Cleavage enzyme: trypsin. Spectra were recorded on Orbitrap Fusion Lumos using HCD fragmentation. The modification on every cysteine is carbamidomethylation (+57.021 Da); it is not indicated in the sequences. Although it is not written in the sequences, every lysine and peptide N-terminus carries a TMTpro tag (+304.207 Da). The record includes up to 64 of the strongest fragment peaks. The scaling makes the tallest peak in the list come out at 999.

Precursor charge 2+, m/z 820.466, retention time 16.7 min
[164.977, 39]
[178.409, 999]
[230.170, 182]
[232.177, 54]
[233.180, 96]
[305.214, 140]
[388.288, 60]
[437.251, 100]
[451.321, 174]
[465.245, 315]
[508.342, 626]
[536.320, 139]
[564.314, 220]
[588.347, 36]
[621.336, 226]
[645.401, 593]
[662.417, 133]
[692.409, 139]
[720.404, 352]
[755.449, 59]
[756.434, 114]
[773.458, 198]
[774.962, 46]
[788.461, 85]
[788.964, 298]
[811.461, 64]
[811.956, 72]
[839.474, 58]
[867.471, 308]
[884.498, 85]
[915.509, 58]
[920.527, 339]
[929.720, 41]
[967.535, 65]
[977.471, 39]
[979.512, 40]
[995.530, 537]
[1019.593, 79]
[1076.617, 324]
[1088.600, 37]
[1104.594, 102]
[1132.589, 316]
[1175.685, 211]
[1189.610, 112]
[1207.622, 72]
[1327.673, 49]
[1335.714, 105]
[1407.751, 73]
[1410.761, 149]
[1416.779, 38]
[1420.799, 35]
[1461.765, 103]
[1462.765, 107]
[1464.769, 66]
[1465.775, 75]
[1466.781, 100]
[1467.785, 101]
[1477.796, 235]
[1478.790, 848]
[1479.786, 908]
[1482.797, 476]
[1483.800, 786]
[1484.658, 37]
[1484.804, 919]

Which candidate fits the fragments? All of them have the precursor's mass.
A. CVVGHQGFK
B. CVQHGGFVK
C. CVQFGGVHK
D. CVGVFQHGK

Option D. Matching the b and y ions to the spectrum gives 9 for A, 7 for B, 7 for C and 17 for D.

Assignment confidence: 99%
Peak labels:
tag ion	305.214
a1	437.251
y1	451.321
b1	465.245
y2	508.342
a2	536.320
b2	564.314
y8++	588.347
b3	621.336
y3	645.401
a4	692.409
b4	720.404
y4-H2O	755.449
y4-NH3	756.434
y4	773.458
parent-H2O++	811.461
parent-NH3++	811.956
a5	839.474
b5	867.471
y5	920.527
a6	967.535
b6	995.530
y6	1019.593
y7	1076.617
a7	1104.594
b7	1132.589
y8	1175.685
b8	1189.610